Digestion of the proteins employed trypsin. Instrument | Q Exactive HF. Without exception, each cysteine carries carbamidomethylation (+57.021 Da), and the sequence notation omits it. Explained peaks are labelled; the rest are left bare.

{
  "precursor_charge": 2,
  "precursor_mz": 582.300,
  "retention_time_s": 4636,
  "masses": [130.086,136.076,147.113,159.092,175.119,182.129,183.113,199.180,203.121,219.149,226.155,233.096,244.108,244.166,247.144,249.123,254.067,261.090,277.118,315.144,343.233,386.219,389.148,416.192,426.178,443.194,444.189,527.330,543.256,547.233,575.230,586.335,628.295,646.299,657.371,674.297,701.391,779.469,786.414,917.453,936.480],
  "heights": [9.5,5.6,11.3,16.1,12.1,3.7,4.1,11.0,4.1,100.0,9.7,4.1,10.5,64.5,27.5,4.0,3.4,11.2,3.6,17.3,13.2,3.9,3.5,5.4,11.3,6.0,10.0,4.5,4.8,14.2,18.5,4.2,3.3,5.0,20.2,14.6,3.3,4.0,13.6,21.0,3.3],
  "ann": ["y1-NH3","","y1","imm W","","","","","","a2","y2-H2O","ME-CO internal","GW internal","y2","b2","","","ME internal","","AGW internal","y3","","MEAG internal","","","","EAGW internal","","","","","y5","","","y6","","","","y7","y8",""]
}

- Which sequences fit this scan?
  FVMEAGWVPK
Assignment confidence: 99%

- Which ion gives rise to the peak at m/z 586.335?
  At m/z 586.335 the ion is y5, which denotes the last 5 residues (GWVPK), charge 1+.

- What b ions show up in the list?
  b2.

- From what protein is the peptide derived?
  Ubiquitin carboxyl-terminal hydrolase (KK1_044075, A0A151QXE0), residues 570 to 579.